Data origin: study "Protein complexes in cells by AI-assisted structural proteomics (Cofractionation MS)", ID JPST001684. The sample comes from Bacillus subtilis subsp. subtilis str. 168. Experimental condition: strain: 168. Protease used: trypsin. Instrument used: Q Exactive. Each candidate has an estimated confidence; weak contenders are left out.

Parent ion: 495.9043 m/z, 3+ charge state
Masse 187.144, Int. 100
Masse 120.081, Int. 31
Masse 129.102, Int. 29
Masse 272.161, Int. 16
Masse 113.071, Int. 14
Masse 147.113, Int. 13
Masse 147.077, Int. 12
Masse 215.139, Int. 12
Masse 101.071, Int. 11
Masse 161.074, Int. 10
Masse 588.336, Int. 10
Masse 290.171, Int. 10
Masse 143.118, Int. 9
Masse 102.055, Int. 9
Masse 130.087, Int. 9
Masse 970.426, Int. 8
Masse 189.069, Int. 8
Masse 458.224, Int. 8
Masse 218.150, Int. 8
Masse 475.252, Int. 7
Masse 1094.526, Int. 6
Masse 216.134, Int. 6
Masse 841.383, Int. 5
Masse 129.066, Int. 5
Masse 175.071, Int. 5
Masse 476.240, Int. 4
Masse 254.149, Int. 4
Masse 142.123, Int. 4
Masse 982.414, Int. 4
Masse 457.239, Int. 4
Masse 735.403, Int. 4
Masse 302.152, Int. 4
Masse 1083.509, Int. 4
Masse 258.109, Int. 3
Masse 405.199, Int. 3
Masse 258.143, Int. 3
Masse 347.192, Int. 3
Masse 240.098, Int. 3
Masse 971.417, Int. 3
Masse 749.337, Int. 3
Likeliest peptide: TLGMIENNHADE[Methyl]K (moderate, 80%) or TLGMIENNHAD[Methyl]EK (very weak, 10%)
The doubt is over which residue is modified.
Taxon: Bacillus subtilis
Measured neutral mass: 1484.691 Da
Interpreted peaks (first sequence): 147.113 is y1, 290.171 is y2, 405.199 is y3, 476.240 is y4, 841.383 is y7, 970.426 is y8, 1083.509 is y9, 215.139 is b2, 272.161 is b3, 129.102 is y1-H2O, 130.087 is y1-NH3, 458.224 is y4-H2O, 254.149 is b3-H2O, 187.144 is a2, 161.074 is int. GM-CO, 189.069 is int. GM, 302.152 is int. LGM, 102.055 is imm(E)